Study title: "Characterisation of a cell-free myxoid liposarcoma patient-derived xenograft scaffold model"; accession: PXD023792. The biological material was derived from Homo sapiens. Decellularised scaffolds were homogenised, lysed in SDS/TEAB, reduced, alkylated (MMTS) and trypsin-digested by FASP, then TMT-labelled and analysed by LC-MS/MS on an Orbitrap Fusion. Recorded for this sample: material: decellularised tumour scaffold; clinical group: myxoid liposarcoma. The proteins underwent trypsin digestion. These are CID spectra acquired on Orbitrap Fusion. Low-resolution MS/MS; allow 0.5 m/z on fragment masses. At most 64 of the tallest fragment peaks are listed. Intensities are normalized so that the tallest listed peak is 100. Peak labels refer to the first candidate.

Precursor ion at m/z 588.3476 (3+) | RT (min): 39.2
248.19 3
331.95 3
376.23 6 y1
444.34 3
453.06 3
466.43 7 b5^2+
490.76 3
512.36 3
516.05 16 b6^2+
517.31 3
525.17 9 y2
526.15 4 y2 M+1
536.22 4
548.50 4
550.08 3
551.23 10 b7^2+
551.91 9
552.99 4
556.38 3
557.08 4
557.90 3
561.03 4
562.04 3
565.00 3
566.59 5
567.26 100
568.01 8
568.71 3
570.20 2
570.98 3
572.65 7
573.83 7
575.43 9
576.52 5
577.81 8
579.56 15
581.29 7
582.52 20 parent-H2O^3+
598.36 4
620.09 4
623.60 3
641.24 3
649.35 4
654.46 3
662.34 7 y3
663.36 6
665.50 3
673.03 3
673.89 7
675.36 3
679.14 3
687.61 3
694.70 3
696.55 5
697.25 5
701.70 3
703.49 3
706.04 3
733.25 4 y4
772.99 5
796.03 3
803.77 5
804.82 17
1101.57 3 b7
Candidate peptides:
* (tmt)-K(tmt)TATAVAHC(mmts)K(tmt) (0.98)
Modifications: a TMT 6/10/11-plex tag on the N-terminus, a TMT 6/10/11-plex tag on K1, methylthio (MMTS) blocking on C9 and a TMT 6/10/11-plex tag on K10
Calculated mass: 1762.0202 Da
Mass error: +0.4 ppm
Backbone bonds with an ion: 5 of 9
Protein's organism: Homo sapiens
Observed mass: 1762.021 Da